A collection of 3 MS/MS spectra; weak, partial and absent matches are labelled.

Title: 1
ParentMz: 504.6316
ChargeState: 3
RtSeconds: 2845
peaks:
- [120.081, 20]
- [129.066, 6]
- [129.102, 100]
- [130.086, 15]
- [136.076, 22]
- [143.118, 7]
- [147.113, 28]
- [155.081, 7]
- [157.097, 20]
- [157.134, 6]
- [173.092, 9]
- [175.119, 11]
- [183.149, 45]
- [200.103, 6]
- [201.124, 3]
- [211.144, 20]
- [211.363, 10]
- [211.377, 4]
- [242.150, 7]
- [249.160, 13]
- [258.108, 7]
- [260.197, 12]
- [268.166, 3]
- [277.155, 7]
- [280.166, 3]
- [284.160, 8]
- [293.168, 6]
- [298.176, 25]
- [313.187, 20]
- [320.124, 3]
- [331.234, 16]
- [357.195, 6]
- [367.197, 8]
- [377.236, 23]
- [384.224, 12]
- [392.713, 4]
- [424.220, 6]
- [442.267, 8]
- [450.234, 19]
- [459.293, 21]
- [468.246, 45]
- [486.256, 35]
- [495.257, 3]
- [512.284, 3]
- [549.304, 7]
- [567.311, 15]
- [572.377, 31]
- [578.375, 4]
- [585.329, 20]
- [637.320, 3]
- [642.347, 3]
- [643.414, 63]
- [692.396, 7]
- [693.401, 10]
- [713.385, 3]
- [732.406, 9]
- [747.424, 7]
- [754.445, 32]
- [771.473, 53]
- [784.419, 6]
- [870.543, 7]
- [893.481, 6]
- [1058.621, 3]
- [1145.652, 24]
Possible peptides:
1. GVPISSTVQAIQAIK (very high, 99%)
Mods: none; Share of listed intensity explained: 63%; Source protein: Allophycocyanin beta chain (apcB, Q01952); Species: Synechocystis sp.; Residues whose order the peaks leave open: G1-V2, P3-I4, S6-T7
Ions assigned: a2 = 129.102 | y1-NH3 = 130.086 | y1 = 147.113 | b2 = 157.097 | internal PI-CO = 183.149 | internal QA = 200.103 | internal IS = 201.124 | internal PI = 211.144 | internal IQ = 242.150 | y2 = 260.197 | internal PIS-H2O = 280.166 | internal PIS = 298.176 | internal QAI = 313.187 | y3 = 331.234 | internal AIQA = 384.224 | y4-NH3 = 442.267 | y4 = 459.293 | internal PISST = 486.256 | y5 = 572.377 | b7 = 642.347 | y6 = 643.414 | y7-NH3 = 754.445 | y7 = 771.473 | y8 = 870.543 | y10 = 1058.621 | y11 = 1145.652

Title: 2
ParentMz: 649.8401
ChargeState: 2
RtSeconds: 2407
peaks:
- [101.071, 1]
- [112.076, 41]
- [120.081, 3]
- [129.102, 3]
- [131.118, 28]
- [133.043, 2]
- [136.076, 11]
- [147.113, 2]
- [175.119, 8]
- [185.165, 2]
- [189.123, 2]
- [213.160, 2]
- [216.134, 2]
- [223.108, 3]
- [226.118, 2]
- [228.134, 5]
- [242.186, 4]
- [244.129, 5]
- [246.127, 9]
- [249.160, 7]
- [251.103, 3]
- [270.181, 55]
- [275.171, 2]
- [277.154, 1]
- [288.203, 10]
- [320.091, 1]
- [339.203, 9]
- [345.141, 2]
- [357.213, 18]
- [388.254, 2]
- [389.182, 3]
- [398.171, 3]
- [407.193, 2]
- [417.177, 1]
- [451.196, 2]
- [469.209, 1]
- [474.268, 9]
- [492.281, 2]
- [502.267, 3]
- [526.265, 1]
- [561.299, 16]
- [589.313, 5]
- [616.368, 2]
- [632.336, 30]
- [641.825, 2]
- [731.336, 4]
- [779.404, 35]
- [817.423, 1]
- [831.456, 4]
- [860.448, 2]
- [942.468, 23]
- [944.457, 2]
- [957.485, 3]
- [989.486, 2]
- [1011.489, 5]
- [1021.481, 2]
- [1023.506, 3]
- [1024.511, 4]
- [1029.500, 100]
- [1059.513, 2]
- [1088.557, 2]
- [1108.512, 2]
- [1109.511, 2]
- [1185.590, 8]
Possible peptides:
1. LK[+27.9949]SYFASGELR (moderate, 80%)
2. [+27.9949]-LKSYFASGELR (very low, 10%)
The site of the modification is ambiguous.
Source protein: Allophycocyanin beta chain (apcB, Q01952); Species: Synechocystis sp.
Ions assigned for the first candidate: F immonium = 120.081 | Y immonium = 136.076 | y1 = 175.119 | internal K[+27.9949]S-CO = 216.134 | internal SY-CO = 223.108 | internal K[+27.9949]S-H2O = 226.118 | a2 = 242.186 | internal K[+27.9949]S = 244.129 | internal SY = 251.103 | b2 = 270.181 | y2 = 288.203 | b3-H2O = 339.203 | internal ASGE = 345.141 | b3 = 357.213 | internal K[+27.9949]SY-H2O = 389.182 | internal SYF = 398.171 | internal K[+27.9949]SY = 407.193 | internal SYFA = 469.209 | y4 = 474.268 | b4-H2O = 502.267 | y5 = 561.299 | y6 = 632.336 | y7 = 779.404 | y8 = 942.468 | y9 = 1029.500 | y10 = 1185.590

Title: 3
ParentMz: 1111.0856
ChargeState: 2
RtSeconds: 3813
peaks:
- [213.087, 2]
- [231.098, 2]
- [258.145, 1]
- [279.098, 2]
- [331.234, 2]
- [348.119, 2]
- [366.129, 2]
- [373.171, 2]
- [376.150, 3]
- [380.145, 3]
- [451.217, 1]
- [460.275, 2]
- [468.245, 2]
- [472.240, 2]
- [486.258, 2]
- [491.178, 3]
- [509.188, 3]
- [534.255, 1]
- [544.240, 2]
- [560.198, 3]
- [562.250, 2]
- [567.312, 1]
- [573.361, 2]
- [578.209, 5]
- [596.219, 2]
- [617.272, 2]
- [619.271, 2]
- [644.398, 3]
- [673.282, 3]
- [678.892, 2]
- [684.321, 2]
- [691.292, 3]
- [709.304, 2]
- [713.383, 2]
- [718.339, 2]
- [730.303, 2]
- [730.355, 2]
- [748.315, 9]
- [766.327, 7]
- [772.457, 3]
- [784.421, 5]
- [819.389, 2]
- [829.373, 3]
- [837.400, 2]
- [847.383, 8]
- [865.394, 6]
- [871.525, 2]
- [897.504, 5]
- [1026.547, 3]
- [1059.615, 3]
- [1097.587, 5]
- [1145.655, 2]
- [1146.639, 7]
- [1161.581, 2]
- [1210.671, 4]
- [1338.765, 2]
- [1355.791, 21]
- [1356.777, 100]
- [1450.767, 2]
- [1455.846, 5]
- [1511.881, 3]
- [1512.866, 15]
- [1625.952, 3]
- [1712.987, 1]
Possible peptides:
1. ETYN[+0.9840]SLGVPISSTVQAIQ[+0.9840]AIK (very high, 99%)
Mods: deamidation on N4 and deamidation on Q18; Share of listed intensity explained: 71%; Source protein: Allophycocyanin beta chain (apcB, Q01952); Species: Synechocystis sp.; Residues whose order the peaks leave open: E1-T2, Y3-N4, P9-I10, S12-T13, A19-K21
Ions assigned: b2-H2O = 213.087 | b2 = 231.098 | internal SLG = 258.145 | internal YN[+0.9840] = 279.098 | y3 = 331.234 | internal YN[+0.9840]S-H2O = 348.119 | internal YN[+0.9840]S = 366.129 | internal N[+0.9840]SLG = 373.171 | b3-H2O = 376.150 | internal TYN[+0.9840] = 380.145 | y4 = 460.275 | internal PISST = 486.258 | b4-H2O = 491.178 | b4 = 509.188 | y5 = 573.361 | b5-H2O = 578.209 | b5 = 596.219 | y6 = 644.398 | y13++ = 678.892 | b6-H2O = 691.292 | b6 = 709.304 | b7-H2O = 748.315 | b7 = 766.327 | y7 = 772.457 | a8 = 837.400 | b8-H2O = 847.383 | b8 = 865.394 | y8 = 871.525 | y10 = 1059.615 | y11 = 1146.639 | y13-H2O = 1338.765 | y13 = 1356.777 | y14 = 1455.846 | y15 = 1512.866 | y16 = 1625.952 | y17 = 1712.987

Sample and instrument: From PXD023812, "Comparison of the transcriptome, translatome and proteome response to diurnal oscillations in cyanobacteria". The sample was prepared from Synechocystis sp. PCC 6803 substr. GT-I. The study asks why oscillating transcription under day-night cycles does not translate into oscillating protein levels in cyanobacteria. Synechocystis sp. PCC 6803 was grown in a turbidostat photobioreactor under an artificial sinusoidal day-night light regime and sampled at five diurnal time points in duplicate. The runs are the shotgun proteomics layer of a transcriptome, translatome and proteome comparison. Peptides were produced with trypsin as the protease. Acquired on Q Exactive HF with HCD.